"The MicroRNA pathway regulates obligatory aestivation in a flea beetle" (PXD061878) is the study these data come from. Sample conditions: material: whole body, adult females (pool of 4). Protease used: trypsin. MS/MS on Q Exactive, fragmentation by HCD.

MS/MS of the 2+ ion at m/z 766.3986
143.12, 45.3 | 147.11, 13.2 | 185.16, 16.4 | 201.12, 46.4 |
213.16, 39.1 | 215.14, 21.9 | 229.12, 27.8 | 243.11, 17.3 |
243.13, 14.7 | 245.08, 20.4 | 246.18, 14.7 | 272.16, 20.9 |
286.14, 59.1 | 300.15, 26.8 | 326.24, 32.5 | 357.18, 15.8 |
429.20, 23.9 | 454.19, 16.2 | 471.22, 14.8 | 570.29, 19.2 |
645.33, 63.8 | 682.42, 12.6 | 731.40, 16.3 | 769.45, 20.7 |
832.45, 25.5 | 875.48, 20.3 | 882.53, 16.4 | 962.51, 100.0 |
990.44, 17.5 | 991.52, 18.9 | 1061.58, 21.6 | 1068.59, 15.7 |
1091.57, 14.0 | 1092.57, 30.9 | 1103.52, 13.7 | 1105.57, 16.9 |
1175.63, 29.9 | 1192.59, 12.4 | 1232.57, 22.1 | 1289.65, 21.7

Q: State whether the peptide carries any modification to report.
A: No modification to report.

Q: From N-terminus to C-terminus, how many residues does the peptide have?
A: It has 15 residues.

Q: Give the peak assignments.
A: 147.11 (y1); 201.12 (a2); 229.12 (b2); 243.11 (GAN internal); 246.18 (y2); 286.14 (b3); 357.18 (b4); 454.19 (b5-NH3); 471.22 (b5); 570.29 (b6); 875.48 (y8); 962.51 (y9); 1061.58 (y10); 1175.63 (y11)

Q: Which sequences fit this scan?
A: DLGANVSTDNSLVVK, confident

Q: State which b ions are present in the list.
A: b2, b3, b4, b5 and b6.

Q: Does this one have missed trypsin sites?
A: Zero missed sites.

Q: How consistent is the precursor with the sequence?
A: Theoretical m/z = 766.4018, thus error = -4.1 ppm.